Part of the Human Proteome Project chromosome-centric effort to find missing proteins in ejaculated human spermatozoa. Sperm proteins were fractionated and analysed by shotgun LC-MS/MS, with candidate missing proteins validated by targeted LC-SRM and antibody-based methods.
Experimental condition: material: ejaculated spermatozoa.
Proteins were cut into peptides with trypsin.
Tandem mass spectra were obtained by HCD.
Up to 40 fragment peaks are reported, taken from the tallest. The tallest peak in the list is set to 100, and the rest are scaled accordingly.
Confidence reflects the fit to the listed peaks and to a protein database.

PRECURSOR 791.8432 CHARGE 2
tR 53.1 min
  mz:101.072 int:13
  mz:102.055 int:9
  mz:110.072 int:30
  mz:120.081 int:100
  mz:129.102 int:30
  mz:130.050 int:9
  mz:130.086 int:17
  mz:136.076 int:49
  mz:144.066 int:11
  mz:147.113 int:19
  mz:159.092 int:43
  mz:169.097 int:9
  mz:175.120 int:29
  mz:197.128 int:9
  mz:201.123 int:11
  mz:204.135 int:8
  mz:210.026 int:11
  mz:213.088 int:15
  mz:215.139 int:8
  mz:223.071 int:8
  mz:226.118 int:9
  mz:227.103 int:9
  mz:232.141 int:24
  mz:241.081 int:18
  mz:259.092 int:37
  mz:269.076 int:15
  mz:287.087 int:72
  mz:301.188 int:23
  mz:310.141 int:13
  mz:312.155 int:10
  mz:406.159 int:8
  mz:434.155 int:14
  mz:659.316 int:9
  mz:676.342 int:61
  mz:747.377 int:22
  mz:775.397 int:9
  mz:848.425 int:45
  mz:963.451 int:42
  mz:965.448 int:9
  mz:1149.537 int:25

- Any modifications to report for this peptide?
  Yes, this peptide carries acetylation on the N-terminus.

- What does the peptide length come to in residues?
  The peptide is 13 residues long.

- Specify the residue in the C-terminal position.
  Arginine, R.

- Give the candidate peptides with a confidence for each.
  [Acetyl]-DEFWDTAPAFEGR 99%

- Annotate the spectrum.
  - y1, 175.120
- y2, 232.141
- y6, 676.342
- y7, 747.377
- y8, 848.425
- y9, 963.451
- y10, 1149.537
- b2, 287.087
- b3, 434.155
- y6-NH3, 659.316
- b2-H2O, 269.076
- a1, 130.050
- a2, 259.092
- a3, 406.159
- internal-AP, 169.097
- imm. E, 102.055
- imm. F, 120.081
- imm. W, 159.092

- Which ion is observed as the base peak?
  Ion imm. F is the peak at m/z 120.081: the immonium ion of phenylalanine.

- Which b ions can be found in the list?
  b2 and b3.

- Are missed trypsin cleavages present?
  Missed sites: 0.